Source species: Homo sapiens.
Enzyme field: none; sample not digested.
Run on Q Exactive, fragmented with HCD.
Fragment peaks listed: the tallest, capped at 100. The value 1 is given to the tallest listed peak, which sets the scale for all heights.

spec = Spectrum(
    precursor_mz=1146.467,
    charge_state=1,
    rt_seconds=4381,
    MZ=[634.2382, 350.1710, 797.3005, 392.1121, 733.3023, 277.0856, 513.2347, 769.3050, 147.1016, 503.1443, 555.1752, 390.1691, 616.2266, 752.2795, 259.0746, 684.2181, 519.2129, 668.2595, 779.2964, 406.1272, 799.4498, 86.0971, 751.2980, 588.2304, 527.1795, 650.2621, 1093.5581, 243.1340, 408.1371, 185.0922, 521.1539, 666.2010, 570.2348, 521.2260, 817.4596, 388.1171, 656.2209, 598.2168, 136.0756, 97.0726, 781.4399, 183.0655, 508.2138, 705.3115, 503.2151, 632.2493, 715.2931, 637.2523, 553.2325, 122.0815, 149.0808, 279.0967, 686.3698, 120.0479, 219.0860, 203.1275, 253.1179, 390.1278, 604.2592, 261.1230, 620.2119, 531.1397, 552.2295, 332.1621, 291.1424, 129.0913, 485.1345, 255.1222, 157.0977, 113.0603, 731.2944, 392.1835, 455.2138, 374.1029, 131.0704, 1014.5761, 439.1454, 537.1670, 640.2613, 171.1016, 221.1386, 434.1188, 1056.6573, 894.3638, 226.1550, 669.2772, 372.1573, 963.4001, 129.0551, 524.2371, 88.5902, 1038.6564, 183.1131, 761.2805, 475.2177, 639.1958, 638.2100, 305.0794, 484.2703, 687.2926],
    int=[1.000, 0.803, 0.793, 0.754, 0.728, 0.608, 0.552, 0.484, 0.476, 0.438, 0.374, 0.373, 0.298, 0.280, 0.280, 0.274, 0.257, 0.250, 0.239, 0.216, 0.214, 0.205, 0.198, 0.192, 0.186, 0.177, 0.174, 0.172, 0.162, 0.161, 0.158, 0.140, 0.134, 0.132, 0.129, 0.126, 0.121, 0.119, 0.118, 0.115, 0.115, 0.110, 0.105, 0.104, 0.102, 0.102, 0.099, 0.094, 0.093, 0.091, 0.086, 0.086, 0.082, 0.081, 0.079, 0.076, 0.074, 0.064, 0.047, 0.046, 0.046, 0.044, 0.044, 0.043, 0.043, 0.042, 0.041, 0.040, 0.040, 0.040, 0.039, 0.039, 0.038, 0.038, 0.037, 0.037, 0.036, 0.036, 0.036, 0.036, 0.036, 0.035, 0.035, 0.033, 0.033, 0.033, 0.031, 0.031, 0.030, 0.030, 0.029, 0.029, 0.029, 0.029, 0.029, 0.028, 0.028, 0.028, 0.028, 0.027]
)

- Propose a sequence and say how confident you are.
  LEM(ox)EDYPSF 99%

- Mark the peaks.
  y2 253.1179
y3 350.1710
y4 513.2347
b2 243.1340
b3 390.1691
b4 519.2129
b5 634.2382
b6 797.3005
y3-H2O 332.1621
b4-CH4SO 455.2138
b5-H2O 616.2266
b6-CH4SO 733.3023
b6-H2O 779.2964
a6 769.3050
internal M(ox)ED-H2O 374.1029
internal EM(ox)E-H2O 388.1171
internal EDY-H2O 390.1278
internal M(ox)ED 392.1121
internal EM(ox)E 406.1272
internal EDY 408.1371
internal EM(ox)ED 521.1539
internal M(ox)EDY 555.1752
imm(L/I) 86.0971
imm(Y) 136.0756

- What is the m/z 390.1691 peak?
  m/z: 390.1691 | Ion: b3 | Description: the first 3 residues (LEM), charge 1+